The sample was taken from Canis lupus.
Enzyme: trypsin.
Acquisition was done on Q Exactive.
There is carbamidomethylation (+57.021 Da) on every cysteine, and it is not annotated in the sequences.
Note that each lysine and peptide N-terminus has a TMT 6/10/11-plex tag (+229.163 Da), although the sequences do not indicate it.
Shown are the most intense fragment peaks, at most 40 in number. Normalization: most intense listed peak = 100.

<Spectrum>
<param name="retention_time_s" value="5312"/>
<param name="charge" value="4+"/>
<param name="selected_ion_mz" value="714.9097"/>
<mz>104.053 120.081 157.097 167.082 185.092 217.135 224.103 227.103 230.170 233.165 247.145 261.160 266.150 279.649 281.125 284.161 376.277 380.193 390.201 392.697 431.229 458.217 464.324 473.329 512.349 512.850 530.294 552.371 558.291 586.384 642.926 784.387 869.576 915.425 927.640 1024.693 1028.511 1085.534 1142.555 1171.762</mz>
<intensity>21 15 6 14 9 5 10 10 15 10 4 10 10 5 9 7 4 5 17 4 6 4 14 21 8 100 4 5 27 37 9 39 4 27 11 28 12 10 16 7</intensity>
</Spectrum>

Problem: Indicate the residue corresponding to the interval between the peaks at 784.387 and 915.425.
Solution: The gap amounts to 131.038; the matching residue is methionine (M) at residue mass 131.040.

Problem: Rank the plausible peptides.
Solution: CPAPEMLGGPSVFIFPPKPK
Estimated probability: 0.99

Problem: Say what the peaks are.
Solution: 104.053: imm(M); 120.081: imm(F); 157.097: PS-CO internal; 167.082: PS-H2O internal; 185.092: PS internal; 227.103: PE internal; 230.170: intact tag; 233.165: FI-CO internal; 247.145: VF internal; 261.160: FI internal; 266.150: PAP internal; 284.161: PSV internal; 376.277: y1; 390.201: b1; 431.229: PSVF internal; 464.324: y4 2+; 473.329: y2; 512.850: y5 2+; 530.294: a3; 552.371: PPK internal; 558.291: b3; 586.384: y6 2+; 642.926: y7 2+; 784.387: b5; 915.425: b6; 927.640: y4; 1024.693: y5; 1028.511: b7; 1085.534: b8; 1142.555: b9; 1171.762: y6

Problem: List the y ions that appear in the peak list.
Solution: y1, y2, y4, y5, y6 and y7.

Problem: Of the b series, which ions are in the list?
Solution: b1, b3, b5, b6, b7, b8 and b9.